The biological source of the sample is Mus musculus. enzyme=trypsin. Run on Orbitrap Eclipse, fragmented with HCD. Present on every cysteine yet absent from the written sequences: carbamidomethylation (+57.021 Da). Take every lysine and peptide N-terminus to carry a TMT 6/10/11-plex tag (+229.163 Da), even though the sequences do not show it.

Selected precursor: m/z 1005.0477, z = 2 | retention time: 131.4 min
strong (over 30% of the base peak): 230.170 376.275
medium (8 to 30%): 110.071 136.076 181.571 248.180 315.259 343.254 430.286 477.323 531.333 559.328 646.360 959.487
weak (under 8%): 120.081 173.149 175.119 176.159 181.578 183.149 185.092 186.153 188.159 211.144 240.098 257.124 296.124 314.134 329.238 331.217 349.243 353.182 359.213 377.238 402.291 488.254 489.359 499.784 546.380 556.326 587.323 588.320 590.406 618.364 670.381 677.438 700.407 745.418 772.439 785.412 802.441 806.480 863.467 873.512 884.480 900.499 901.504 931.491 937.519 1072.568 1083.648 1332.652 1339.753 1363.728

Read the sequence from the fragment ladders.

The precursor has m/z 1005.0477 and charge 2+, which gives a neutral mass of 2008.081 Da.

y ladder, read from the C-terminal end, beginning with water plus a proton (19.018):
y1 376.275: +357.257 = K(+229.16)
y2 477.323: +101.048 = T
y3 590.406: +113.083 = L/I
y4 677.438: +87.032 = S
y5 806.480: +129.042 = E
y6 937.519: +131.039 = M
y 1363.728: +426.209 = a stretch of undetermined residues
Intact peptide (MH+) less the final y ion: 645.36 = a stretch of undetermined residues

b series, read from the N-terminus, beginning at a proton (1.007):
b1 343.254: +342.247 = L/I with the terminal +229.16
b2 430.286: +87.032 = S
b3 559.328: +129.042 = E
b4 646.360: +87.032 = S
b 959.487: +313.127 = a stretch of undetermined residues
b 1072.568: +113.081 = L/I
b 1332.652: +260.084 = possibly E + M

What the steps support is LSES[313.127 Da]LMESLTK; they leave the rest open. Mass does not tell L from I, so L stands for either.

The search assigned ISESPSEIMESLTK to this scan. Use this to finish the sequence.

PSE accounts for the 313.127 gap (calc. 313.127).
Peptide mass: 2008.080 Da (calculated).

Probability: 99%
Ion assignments: 376.275 -> y1 | 477.323 -> y2 | 590.406 -> y3 | 677.438 -> y4 | 806.480 -> y5 | 937.519 -> y6 | 1363.728 -> y10 | 343.254 -> b1 | 430.286 -> b2 | 559.328 -> b3 | 646.360 -> b4 | 959.487 -> b7 | 1072.568 -> b8 | 1332.652 -> b10 | 315.259 -> a1 | 402.291 -> a2 | 531.333 -> a3 | 618.364 -> a4 | 931.491 -> a7 | 296.124 -> int. ESP-H2O | 314.134 -> int. ESP | 230.170 -> tag ion